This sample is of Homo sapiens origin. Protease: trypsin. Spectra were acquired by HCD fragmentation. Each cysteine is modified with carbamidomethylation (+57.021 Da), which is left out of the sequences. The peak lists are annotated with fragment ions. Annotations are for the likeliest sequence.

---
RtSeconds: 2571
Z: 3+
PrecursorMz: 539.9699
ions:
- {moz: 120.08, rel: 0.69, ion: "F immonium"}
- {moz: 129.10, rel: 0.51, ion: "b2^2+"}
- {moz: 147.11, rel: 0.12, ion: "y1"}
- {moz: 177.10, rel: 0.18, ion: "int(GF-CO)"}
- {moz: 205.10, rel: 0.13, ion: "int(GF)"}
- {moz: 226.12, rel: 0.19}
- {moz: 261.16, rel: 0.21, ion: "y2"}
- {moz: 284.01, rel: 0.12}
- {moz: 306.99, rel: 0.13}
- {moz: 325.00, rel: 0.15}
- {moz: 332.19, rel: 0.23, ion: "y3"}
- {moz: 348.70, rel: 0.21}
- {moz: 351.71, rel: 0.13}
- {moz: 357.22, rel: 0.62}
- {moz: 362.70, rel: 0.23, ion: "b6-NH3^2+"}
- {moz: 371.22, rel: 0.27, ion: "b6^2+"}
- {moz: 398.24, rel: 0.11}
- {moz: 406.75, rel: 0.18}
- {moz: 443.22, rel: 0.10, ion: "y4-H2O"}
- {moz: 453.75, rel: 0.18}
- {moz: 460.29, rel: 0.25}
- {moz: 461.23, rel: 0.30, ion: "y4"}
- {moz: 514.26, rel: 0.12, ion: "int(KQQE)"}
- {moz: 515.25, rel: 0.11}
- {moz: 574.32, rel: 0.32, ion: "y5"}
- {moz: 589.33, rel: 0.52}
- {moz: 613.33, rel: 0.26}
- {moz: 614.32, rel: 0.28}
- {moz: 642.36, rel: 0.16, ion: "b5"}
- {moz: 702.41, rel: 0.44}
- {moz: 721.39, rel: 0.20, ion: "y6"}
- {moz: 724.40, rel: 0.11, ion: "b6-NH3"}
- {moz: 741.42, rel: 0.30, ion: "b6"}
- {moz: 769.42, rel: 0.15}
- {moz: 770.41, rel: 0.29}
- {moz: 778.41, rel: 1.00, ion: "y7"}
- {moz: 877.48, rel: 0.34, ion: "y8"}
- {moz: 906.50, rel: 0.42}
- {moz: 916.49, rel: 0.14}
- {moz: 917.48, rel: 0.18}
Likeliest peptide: KKQQEVVGFLEANK - 99%
Mass error: -0.5 ppm | Explained intensity: 52% | Protein match: SH3 domain-binding glutamic acid-rich protein (SH3BGR, P55822) | Position in protein: 81-94 | Observed mass: 1616.888 Da | Residues whose order the peaks leave open: Q3-E5